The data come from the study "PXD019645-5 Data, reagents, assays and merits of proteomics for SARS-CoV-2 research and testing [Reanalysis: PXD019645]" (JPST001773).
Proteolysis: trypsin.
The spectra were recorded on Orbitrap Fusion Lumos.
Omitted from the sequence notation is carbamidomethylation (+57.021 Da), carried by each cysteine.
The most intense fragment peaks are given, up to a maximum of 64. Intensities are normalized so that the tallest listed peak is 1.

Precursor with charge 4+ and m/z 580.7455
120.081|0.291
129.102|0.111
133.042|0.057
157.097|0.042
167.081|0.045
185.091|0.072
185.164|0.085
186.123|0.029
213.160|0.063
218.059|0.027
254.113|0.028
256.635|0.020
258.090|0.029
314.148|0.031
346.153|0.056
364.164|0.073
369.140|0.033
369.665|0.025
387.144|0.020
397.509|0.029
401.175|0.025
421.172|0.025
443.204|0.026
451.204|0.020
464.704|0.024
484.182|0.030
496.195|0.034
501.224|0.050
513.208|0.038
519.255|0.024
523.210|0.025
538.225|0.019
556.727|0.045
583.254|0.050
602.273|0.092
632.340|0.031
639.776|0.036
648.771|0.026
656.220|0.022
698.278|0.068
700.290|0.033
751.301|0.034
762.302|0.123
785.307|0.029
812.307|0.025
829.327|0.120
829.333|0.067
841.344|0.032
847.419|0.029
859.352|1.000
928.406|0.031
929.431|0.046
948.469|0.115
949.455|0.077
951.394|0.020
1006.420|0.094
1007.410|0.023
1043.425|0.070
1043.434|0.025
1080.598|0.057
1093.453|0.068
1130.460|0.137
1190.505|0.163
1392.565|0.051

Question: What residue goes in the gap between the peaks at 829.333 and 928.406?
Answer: Delta = 99.073; match: valine (V) (residue mass 99.068).

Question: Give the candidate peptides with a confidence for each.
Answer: CGKPPCEVDSPSFPCTHCGK, 0.99

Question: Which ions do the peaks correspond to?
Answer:
imm. F	120.081
y1-H2O	129.102
a1	133.042
internal-SP-CO	157.097
internal-SP-H2O	167.081
internal-SP	185.091
y2-H2O	186.123
b2	218.059
internal-PC	258.090
b3	346.153
y3	364.164
y10+++	397.509
y7-H2O++	421.172
b4	443.204
b8++	464.704
internal-PPCE	484.182
internal-PCTH	496.195
y4	501.224
b9-H2O++	513.208
y9-H2O++	538.225
b10-H2O++	556.727
internal-PPCEV	583.254
y5	602.273
b12-H2O++	648.771
internal-PPCEVD	698.278
b6	700.290
y6	762.302
b7-NH3	812.307
b7	829.333
y7-H2O	841.344
y7	859.352
b8	928.406
y8	1006.420
b9	1043.425
y18-NH3++	1043.434
y9	1093.453
b10	1130.460
y10	1190.505
y12	1392.565

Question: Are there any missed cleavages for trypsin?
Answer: No, none.

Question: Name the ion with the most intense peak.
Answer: The signal at m/z 859.352 is annotated y7: the last 7 residues (PCTHCGK), charge 1+.

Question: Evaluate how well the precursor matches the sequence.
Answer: Using the theoretical m/z of 580.7458, one obtains an error of -0.5 ppm.

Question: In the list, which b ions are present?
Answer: b2, b3, b4, b6, b7, b8, b9 and b10.